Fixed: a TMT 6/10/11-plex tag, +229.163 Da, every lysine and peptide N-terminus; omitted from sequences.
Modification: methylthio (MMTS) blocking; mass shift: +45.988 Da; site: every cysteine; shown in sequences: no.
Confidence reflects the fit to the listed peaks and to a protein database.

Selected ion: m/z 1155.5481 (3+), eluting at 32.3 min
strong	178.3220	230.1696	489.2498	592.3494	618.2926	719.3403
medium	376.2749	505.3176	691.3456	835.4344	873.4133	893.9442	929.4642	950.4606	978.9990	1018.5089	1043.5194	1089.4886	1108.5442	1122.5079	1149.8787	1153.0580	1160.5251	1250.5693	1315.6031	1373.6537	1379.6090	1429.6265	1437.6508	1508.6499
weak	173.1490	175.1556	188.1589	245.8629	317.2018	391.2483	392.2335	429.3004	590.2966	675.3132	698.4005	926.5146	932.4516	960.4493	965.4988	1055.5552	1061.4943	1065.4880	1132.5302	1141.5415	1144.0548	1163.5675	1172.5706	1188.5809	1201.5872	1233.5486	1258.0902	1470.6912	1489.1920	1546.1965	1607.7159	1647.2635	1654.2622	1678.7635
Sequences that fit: {"SGDETPGSEAPGDKAVEEQGDDQDSEK": 0.99}
PTMs: only the fixed ones | Theoretical neutral mass: 3463.6319 Da | Error: -2.7 ppm | Matched intensity: 77% | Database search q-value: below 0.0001 | Protein: Heterogeneous nuclear ribonucleoprotein U-like protein 2 (Hnrnpul2, Q00PI9) | Observed mass: 3463.622 Da | Residues the ladder does not order: G2-D3, P6-G7, P11-D13, Q23-D24
What each peak is:
- 376.27: y1
- 505.32: y2
- 592.35: y3
- 835.43: y5
- 950.46: y6
- 1065.49: y7
- 1122.51: y8
- 1250.57: y9
- 1379.61: y10
- 1508.65: y11
- 1607.72: y12
- 1678.76: y13
- 1018.51: y14²⁺
- 1153.06: y17²⁺
- 1188.58: y18²⁺
- 1373.65: y22²⁺
- 317.20: b1
- 489.25: b3
- 618.29: b4
- 719.34: b5
- 873.41: b7
- 960.45: b8
- 1089.49: b9
- 1160.53: b10
- 1429.63: b13
- 893.94: b14²⁺
- 929.46: b15²⁺
- 979.00: b16²⁺
- 1043.52: b17²⁺
- 1258.09: b21²⁺
- 1315.60: b22²⁺
- 932.45: y6-H2O
- 1233.55: y9-NH3
- 1144.05: y17-H2O²⁺
- 590.30: a4
- 691.35: a5
- 1061.49: a9
- 1132.53: a10
- 1149.88: p-NH3³⁺
- 429.30: int KA
- 698.40: int PGDKA
- 230.17: intact tag

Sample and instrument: Sample source (organism): Mus musculus. Recorded for this sample: strain: C57BL/6J; material: quadriceps muscle; extract: TiO2 phosphopeptide enrichment (acetyl-lysine flow-through); sex: female; mixed groups: young, aged, aged + Corylin, pooled reference. Protease for the digest: trypsin. For these measurements the instrument was Orbitrap Fusion Lumos.